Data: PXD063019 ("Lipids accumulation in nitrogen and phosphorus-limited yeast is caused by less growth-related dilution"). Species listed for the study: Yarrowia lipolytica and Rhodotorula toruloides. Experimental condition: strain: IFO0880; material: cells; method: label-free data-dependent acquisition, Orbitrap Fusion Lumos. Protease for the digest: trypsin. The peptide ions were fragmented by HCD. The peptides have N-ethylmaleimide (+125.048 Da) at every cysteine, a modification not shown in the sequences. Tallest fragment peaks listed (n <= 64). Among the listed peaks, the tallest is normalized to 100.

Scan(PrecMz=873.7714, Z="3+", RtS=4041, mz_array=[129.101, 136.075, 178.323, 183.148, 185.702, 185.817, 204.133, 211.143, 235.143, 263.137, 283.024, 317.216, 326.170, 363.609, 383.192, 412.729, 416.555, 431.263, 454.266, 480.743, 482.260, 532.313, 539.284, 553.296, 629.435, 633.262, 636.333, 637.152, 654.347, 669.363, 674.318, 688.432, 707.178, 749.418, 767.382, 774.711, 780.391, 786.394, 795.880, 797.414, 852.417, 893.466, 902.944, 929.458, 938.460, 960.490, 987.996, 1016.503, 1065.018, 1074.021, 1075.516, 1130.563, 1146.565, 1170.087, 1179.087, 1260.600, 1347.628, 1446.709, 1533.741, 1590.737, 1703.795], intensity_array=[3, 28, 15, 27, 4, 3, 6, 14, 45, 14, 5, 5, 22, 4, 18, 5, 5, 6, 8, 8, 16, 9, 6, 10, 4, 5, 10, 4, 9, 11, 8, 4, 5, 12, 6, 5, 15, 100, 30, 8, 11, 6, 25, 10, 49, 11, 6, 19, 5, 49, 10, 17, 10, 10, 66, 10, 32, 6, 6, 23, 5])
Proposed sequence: YVPLDGVATIGSVSNADYQHTNLGK
Chance of being right: 0.99
Alternatives: none
Chemical formula: C115H179N31O39 | Calculated mass: 2618.2976 Da | Error: -2.0 ppm | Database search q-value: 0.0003 | Protein's organism: Rhodotorula toruloides | Precursor neutral mass: 2618.292 Da
Assignments: 204.133 [y2], 317.216 [y3], 431.263 [y4], 532.313 [y5], 669.363 [y6], 797.414 [y7], 960.490 [y8], 480.743 [y8^2+], 1075.516 [y9], 1146.565 [y10], 1260.600 [y11], 1347.628 [y12], 674.318 [y12^2+], 1446.709 [y13], 1533.741 [y14], 767.382 [y14^2+], 1590.737 [y15], 795.880 [y15^2+], 852.417 [y16^2+], 902.944 [y17^2+], 938.460 [y18^2+], 987.996 [y19^2+], 1016.503 [y20^2+], 1074.021 [y21^2+], 1130.563 [y22^2+], 1179.087 [y23^2+], 786.394 [y23^3+], 263.137 [b2], 129.101 [y1-H2O], 780.391 [y7-NH3], 929.458 [y18-H2O^2+], 1065.018 [y21-H2O^2+], 1170.087 [y23-H2O^2+], 235.143 [a2], 183.148 [int. PL-CO], 211.143 [int. PL], 326.170 [int. PLD], 383.192 [int. PLDG], 482.260 [int. PLDGV], 553.296 [int. PLDGVA], 136.075 [Y immonium]